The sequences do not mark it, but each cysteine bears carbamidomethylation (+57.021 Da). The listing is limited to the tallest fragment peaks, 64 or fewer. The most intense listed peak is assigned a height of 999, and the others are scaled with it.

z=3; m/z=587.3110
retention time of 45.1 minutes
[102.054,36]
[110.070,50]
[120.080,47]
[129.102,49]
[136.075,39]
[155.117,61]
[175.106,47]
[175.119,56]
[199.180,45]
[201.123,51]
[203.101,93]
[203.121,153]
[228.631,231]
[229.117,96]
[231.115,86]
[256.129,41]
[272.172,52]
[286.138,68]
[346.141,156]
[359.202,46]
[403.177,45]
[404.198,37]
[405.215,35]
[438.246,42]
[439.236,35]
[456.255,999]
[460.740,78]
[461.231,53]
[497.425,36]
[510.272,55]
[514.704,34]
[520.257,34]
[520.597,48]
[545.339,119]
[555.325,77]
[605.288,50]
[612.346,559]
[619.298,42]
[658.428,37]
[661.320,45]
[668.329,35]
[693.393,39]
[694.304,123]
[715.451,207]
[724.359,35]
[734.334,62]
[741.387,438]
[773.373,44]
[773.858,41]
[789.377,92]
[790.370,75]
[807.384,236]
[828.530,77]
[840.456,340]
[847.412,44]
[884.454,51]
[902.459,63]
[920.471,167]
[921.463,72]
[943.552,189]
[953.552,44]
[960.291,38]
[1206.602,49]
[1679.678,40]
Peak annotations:
y1 +R 175.119
y2 +P 272.172
y3 +S 359.202
y4 +P 456.255
y4(2+) 228.631
y5 +V 555.325
y6 +G 612.346
y7 +E 741.387
y8 +V 840.456
y9 +L 953.552
b2 +TT 203.101
b4 +AE 403.177
b6 +YQ 694.304
b7 +L 807.384
b8 +L 920.471
y4-H2O 438.246
y7-NH3 724.359
b3-H2O 256.129
b7-H2O 789.377
b7-NH3 790.370
b8-H2O 902.459
a2 175.106
internal VE-CO 201.123
internal VE 229.117
internal VEG 286.138
internal YQL 405.215
E immonium 102.054
Y immonium 136.075
First choice: TTAEYQLLVEGVPSPR
Estimated confidence: 0.99
Next best: -
Formula: C78H126N20O26
Theoretical neutral mass: 1758.9152 Da
Error: -2.3 ppm
Neutral mass: 1758.911 Da

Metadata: Recorded for this sample: run type: standard. Fragmented by HCD. The peptides are synthetic standards.